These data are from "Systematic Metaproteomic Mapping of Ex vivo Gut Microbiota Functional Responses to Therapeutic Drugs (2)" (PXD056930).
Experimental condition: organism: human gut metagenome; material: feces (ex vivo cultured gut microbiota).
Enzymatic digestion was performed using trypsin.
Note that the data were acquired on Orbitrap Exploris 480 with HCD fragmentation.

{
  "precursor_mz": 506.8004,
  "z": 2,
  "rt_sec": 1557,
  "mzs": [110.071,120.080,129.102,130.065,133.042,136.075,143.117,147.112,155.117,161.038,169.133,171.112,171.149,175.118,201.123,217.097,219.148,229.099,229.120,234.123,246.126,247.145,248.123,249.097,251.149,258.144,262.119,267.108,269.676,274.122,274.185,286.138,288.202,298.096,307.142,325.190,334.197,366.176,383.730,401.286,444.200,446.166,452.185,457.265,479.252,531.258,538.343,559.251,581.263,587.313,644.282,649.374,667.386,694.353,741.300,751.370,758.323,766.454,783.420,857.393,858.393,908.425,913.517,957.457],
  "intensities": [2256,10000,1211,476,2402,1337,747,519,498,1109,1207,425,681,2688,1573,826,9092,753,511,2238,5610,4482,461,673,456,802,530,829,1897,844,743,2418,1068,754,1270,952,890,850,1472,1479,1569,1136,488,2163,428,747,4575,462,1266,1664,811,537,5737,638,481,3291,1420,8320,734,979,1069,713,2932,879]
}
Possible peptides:
- VFVEHIIR, probability 99%
Molecular formula: C48H77N13O11 | Theoretical neutral mass: 1011.5866 Da | Cleavages seen: 7 of 7 | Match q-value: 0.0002 | Order taken from the database: none
Assigned peaks:
175.12	y1 +R
288.20	y2 +I
401.29	y3 +I
538.34	y4 +H
269.68	y4^2
667.39	y5 +E
334.20	y5^2
766.45	y6 +V
383.73	y6^2
913.52	y7 +F
457.27	y7^2
247.15	b2 +VF
649.37	y5-H2O
325.19	y5-H2O^2
219.15	a2
249.10	internal-EH-H2O
251.15	internal-HI
267.11	internal-EH
366.18	internal-VEH
110.07	imm(H)
120.08	imm(F)
Apparently also in the isolation window: C[Carbamidomethyl]IDGIVVNAEHC[Carbamidomethyl]K [z=3] - y1 147.11, b2 274.12, y2 307.14, y3 444.20, b4 446.17, b5 559.25, y5 644.28, y6 758.32, y7 857.39